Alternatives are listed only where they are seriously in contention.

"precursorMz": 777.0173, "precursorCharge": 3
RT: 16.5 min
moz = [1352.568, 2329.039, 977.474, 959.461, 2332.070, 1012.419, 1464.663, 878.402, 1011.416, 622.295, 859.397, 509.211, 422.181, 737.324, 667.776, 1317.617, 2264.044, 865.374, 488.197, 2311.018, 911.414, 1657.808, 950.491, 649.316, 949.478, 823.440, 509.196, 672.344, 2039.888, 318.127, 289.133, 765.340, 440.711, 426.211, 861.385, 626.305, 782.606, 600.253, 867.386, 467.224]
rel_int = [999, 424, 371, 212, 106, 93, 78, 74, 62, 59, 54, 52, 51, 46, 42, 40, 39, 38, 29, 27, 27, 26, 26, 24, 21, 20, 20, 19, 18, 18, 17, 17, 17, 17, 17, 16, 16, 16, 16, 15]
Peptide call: C(+57.02)KPVYETVPGWM(+15.99)QDISSC(+57.02)R
Assignment confidence: 0.99
Elemental formula: C99H153N27O32S3 | Mass error: -1.6 ppm | Share of listed intensity explained: 81% | Bond coverage: 9 of 18 | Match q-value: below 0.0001 | From protein: Adenylosuccinate synthetase (purA, B2UPQ6) | Location: 365-383 | Residues the ladder does not order: C1-K2, P3-T7, P9-W11, S17-R19
Fragment annotation:
b2: 289.133
y3: 422.181
PGWM(+15.99) internal: 488.197
y4: 509.211
y5: 622.295
y11-H2O^2: 667.776
y6: 737.324
b7-NH3: 861.385
y7: 865.374
b7: 878.402
a8: 949.478
b8-H2O: 959.461
b8: 977.474
y8: 1012.419
b11: 1317.617
y11: 1352.568
b12: 1464.663
parent: 2329.039

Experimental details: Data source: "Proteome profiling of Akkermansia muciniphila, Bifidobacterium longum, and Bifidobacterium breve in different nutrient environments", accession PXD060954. The sample was taken from Akkermansia muciniphila ATCC BAA-835. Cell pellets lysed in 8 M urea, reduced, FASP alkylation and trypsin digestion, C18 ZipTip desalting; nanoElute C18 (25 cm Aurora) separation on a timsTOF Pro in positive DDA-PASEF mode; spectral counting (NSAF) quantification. Sample conditions: strain: ATCC BAA-835; treatment: monoculture; medium: BHI base medium; material: cell pellet; time: 24 h. Proteolysis: trypsin. Spectra were acquired on timsTOF Pro.